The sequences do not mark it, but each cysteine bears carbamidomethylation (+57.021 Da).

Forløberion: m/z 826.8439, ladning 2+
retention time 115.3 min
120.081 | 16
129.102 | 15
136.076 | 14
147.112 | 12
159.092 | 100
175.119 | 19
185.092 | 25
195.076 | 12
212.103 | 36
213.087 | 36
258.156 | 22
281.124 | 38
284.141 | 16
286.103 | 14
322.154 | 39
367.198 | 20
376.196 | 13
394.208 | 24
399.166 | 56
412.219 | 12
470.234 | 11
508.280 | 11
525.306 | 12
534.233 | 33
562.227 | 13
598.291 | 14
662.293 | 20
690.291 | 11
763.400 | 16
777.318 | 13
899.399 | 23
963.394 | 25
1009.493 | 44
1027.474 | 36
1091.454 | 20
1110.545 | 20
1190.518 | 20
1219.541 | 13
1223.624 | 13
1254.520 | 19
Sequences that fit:
1. DPWYQWDQPDM(+15.99)R	99%
Mass error: +0.4 ppm
Peaks accounted for:
- Imm-Y, 136.076
- Imm-W, 159.092
- y(1), 175.119
- a(2), 185.092
- b(2)-18, 195.076
- b(2), 213.087
- y(2)-64, 258.156
- internal PW, 284.141
- y(2), 322.154
- b(3), 399.166
- y(4)-64, 470.234
- y(4), 534.233
- b(4), 562.227
- y(5)-64, 598.291
- y(5), 662.293
- b(5), 690.291
- y(6), 777.318
- y(7)-64, 899.399
- y(7), 963.394
- y(8), 1091.454
- y(9)-64, 1190.518
- y(9), 1254.520

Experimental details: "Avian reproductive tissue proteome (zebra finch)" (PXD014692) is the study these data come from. The sample was obtained from Taeniopygia guttata. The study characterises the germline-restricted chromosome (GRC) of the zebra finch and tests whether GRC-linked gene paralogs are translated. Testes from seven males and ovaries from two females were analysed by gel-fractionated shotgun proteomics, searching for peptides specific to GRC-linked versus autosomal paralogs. Conditions of this sample: run type: fraction series; extract: RIPA buffer protein extract, SDS-PAGE in-gel tryptic digest. The proteins were cleaved with trypsin. Setup: Q Exactive, HCD.